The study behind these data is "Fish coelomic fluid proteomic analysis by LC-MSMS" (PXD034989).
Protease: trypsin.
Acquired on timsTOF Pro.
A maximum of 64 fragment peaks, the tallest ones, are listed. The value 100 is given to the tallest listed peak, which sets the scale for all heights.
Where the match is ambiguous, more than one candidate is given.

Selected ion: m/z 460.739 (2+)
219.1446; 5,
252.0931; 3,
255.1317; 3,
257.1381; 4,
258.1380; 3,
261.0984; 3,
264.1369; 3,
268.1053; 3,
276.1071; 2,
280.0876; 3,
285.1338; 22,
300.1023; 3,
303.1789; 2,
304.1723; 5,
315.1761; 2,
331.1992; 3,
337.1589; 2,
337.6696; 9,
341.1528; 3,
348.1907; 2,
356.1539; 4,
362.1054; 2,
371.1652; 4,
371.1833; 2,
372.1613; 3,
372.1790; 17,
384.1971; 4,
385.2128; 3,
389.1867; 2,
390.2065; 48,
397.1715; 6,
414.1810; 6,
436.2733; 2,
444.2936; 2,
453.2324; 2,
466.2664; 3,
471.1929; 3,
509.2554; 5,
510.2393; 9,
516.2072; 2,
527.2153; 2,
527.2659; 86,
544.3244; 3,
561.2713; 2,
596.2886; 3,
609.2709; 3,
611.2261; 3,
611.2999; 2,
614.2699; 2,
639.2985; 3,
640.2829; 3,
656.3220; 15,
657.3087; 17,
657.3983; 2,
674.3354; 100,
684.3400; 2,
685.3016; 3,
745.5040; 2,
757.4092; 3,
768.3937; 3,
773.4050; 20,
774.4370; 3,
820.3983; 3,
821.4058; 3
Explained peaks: 303.1789 y(2) +QR; 390.2065 y(3) +S; 527.2659 y(4) +H; 264.1369 y(4)++; 674.3354 y(5) +F; 337.6696 y(5)++; 773.4050 y(6) +V; 509.2554 y(4)-H2O; 510.2393 y(4)-NH3; 255.1317 y(4)-H2O++; 656.3220 y(5)-H2O; 657.3087 y(5)-NH3; 257.1381 b(4)-H2O++; 285.1338 int. FH
Ranked matches: {"FVFHSQR": "98%"}
Modified residues: none
Explained intensity: 68%
Backbone bonds with an ion: 5 of 6
Residues whose order the peaks leave open: Q6-R7